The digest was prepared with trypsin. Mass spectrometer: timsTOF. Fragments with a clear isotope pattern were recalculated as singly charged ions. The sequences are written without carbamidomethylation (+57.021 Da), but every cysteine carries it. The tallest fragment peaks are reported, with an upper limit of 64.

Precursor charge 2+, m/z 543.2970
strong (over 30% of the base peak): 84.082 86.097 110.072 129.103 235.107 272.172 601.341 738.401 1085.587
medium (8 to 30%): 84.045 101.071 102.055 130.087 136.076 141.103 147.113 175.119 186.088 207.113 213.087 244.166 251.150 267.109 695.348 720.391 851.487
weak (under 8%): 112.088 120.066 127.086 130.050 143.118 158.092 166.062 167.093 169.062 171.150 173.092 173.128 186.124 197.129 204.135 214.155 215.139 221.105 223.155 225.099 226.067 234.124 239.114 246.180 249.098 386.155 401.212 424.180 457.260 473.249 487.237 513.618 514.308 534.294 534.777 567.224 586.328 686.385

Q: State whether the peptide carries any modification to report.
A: Modifications to report: none.

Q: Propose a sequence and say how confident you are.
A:
1. AYIHSNRPK	very strong

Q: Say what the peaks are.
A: imm. K-NH3 = 84.082, imm. L/I = 86.097, imm. H = 110.072, imm. R-NH3 = 112.088, y1-H2O = 129.103, y1-NH3 = 130.087, imm. Y = 136.076, y1 = 147.113, a2 = 207.113, int(IH-CO) = 223.155, int(HS) = 225.099, b4-H2O^2+ = 234.124, b2 = 235.107, y2 = 244.166, int(IH) = 251.150, y4 = 514.308, prec-H2O^2+ = 534.294, prec-NH3^2+ = 534.777, y5 = 601.341, y6-H2O = 720.391, y6 = 738.401, y7 = 851.487, prec = 1085.587

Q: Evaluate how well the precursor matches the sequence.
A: The expected m/z is 543.2962, making the error +1.5 ppm.